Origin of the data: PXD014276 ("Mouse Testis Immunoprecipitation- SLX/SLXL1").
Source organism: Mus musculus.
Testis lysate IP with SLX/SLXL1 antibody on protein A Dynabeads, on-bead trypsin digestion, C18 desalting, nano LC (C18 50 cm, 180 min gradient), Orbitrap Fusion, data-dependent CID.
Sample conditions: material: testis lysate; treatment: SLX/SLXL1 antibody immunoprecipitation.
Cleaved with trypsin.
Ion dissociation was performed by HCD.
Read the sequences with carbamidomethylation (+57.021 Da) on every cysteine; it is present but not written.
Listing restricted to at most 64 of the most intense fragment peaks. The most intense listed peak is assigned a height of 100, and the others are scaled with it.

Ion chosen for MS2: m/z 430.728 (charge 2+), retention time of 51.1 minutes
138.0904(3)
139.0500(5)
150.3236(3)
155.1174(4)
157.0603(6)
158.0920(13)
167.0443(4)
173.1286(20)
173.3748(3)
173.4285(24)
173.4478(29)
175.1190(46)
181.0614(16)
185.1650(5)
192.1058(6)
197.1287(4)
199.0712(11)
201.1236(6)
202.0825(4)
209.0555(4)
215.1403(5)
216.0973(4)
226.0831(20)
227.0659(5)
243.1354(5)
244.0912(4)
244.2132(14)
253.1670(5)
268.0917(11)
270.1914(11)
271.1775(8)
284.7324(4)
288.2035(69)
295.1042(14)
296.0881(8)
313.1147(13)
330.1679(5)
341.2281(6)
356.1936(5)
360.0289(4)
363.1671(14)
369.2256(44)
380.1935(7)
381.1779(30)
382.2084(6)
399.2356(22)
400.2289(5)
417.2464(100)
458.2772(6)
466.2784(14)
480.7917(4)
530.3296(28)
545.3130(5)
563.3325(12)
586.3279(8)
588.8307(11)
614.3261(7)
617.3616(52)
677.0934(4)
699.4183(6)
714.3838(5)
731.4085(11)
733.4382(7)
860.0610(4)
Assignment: ENSIELR
Probability correct: 50%
Also possible: ENSLELR, 50%
The I/L forms fit the peaks equally well.
Precursor neutral mass: 859.441 Da
Peak assignments for the leading candidate:
138.0904(3) = ?
139.0500(5) = ?
150.3236(3) = ?
155.1174(4) = ?
157.0603(6) = ?
158.0920(13) = y1-NH3
167.0443(4) = ?
173.1286(20) = internal SI-CO
173.3748(3) = ?
173.4285(24) = ?
173.4478(29) = ?
175.1190(46) = y1
181.0614(16) = ?
185.1650(5) = ?
192.1058(6) = ?
197.1287(4) = ?
199.0712(11) = ?
201.1236(6) = internal SI
202.0825(4) = internal NS
209.0555(4) = ?
215.1403(5) = internal IE-CO
216.0973(4) = a2
226.0831(20) = b2-H2O
227.0659(5) = b2-NH3
243.1354(5) = internal IE
244.0912(4) = b2
244.2132(14) = ?
253.1670(5) = ?
268.0917(11) = ?
270.1914(11) = y2-H2O
271.1775(8) = y2-NH3
284.7324(4) = ?
288.2035(69) = y2
295.1042(14) = ?
296.0881(8) = ?
313.1147(13) = b3-H2O
330.1679(5) = internal SIE
341.2281(6) = ?
356.1936(5) = ?
360.0289(4) = ?
363.1671(14) = ?
369.2256(44) = ?
380.1935(7) = ?
381.1779(30) = ?
382.2084(6) = ?
399.2356(22) = y3-H2O
400.2289(5) = ?
417.2464(100) = y3
458.2772(6) = ?
466.2784(14) = ?
480.7917(4) = ?
530.3296(28) = y4
545.3130(5) = ?
563.3325(12) = ?
586.3279(8) = ?
588.8307(11) = ?
614.3261(7) = ?
617.3616(52) = y5
677.0934(4) = ?
699.4183(6) = ?
714.3838(5) = y6-NH3
731.4085(11) = y6
733.4382(7) = ?
860.0610(4) = ?